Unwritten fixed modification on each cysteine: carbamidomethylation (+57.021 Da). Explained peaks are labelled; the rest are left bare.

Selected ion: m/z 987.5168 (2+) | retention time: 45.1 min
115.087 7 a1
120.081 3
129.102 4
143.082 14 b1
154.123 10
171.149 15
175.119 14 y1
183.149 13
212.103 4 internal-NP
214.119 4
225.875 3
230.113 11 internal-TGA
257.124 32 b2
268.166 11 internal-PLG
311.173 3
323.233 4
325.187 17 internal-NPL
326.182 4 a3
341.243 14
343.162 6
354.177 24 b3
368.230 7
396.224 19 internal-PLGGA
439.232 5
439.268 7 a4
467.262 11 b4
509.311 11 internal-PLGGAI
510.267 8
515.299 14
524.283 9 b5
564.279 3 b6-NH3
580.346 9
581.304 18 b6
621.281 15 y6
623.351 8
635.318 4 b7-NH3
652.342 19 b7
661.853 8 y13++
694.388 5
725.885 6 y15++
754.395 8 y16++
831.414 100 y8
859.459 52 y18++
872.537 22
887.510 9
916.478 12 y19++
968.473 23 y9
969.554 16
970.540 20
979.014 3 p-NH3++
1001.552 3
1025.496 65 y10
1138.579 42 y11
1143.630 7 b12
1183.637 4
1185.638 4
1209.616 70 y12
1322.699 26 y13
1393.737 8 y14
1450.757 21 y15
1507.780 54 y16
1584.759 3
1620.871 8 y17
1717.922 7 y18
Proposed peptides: {"(+43.01)-VNPLGGAIALGHPLGCTGAR": "likely"}
Precursor neutral mass: 1973.019 Da

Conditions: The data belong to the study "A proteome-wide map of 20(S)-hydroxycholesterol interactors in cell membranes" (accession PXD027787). In terms of species, the sample is from Mus musculus. Biotinylated probe pulldowns from NIH3T3 cell lysates; on-bead reduction, alkylation and trypsin digestion; C18 stage-tip desalting; TMT6/TMT10 labelling or label-free; Orbitrap Eclipse with real-time search and Q Exactive HF. The sample: strain: NIH3T3; material: cell lysate; extract: biotinylated 20(S)-hydroxycholesterol probe pulldown. Proteins were proteolysed with trypsin. Spectra were acquired by HCD fragmentation.